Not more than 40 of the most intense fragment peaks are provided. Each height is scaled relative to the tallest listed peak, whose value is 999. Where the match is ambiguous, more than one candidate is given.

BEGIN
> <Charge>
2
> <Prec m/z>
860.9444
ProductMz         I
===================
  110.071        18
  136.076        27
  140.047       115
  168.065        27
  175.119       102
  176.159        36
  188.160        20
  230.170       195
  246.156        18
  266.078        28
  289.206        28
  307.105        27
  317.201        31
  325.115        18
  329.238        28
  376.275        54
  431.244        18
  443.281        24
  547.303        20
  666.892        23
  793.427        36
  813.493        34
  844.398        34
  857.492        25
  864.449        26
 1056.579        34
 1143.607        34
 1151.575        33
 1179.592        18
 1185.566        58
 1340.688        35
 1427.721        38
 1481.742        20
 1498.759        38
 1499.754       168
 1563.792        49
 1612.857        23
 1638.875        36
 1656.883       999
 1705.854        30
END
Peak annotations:
m/z 175.119: y(1)
m/z 230.170: intact tag
m/z 246.156: y(2)
m/z 289.206: a(1)
m/z 317.201: b(1)
m/z 431.244: b(3)
m/z 813.493: y(7)
m/z 844.398: b(7)-CH4SO
m/z 1056.579: y(9)
m/z 1143.607: y(10)
m/z 1185.566: b(10)-CH4SO
m/z 1340.688: y(13)-CH4SO
Potential peptides: {"[TMT6plex]-SGGM[Oxidation]SNELNNIIAR": "90%"}
Chemical formula: C67[13C]4H122N21[15N]O25S
Calculated monoisotopic mass: 1719.8777 Da
Precursor mass error: -2.0 ppm
Measured neutral mass: 1719.874 Da
Residues whose order the peaks leave open: N6-E7, L8-I12

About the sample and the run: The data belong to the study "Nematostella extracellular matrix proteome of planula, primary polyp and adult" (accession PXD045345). Species of origin: Nematostella vectensis. Digestion enzyme: trypsin. The instrument was Q Exactive.